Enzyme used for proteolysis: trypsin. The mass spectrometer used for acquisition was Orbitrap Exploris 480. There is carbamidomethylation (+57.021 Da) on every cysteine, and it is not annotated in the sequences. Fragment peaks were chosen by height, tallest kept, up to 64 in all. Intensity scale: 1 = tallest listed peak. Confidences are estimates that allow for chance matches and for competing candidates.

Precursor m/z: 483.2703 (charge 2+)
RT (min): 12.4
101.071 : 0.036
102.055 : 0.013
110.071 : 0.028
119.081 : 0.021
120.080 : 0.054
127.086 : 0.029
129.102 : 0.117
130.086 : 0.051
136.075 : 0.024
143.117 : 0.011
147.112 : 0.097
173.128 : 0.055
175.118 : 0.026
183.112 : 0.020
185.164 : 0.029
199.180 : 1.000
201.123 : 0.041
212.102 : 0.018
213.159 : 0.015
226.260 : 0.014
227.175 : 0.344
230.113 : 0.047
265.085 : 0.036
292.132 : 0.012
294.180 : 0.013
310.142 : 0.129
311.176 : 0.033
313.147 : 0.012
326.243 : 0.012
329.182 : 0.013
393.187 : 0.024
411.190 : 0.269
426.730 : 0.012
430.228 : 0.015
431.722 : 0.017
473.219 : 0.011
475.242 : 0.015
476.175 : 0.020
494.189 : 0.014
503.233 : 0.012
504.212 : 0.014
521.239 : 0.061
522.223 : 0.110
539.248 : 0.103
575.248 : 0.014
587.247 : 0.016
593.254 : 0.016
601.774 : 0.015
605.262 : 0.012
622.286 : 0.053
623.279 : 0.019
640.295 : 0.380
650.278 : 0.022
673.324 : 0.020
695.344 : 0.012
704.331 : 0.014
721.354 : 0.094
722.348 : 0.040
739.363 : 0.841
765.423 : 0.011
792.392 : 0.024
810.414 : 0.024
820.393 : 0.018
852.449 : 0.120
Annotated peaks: 147.112 is y1, 310.142 is y2, 411.190 is y3, 539.248 is y4, 640.295 is y5, 739.363 is y6, 852.449 is y7, 426.730 is y7++, 227.175 is b2, 326.243 is b3, 129.102 is y1-H2O, 130.086 is y1-NH3, 292.132 is y2-H2O, 521.239 is y4-H2O, 522.223 is y4-NH3, 622.286 is y5-H2O, 721.354 is y6-H2O, 199.180 is a2, 173.128 is internal VT-CO, 183.112 is internal VT-H2O, 185.164 is internal IV-CO, 201.123 is internal VT, 212.102 is internal TQ-H2O, 213.159 is internal IV, 230.113 is internal TQ, 265.085 is internal TM[Dioxidation], 329.182 is internal VTQ, 430.228 is internal VTQT, 494.189 is internal TQTM[Dioxidation], 101.071 is imm. Q
Peptide call: LIVTQTM[Dioxidation]K
Reliability: probable, 90%
Modified residues: dioxidation on M7
Explained intensity: 86%
Backbone bonds with an ion: 7 of 7
Source protein: Beta-lactoglobulin (LGB, P02754)
Location: 17-24
Species: Bos taurus
Order taken from the database: none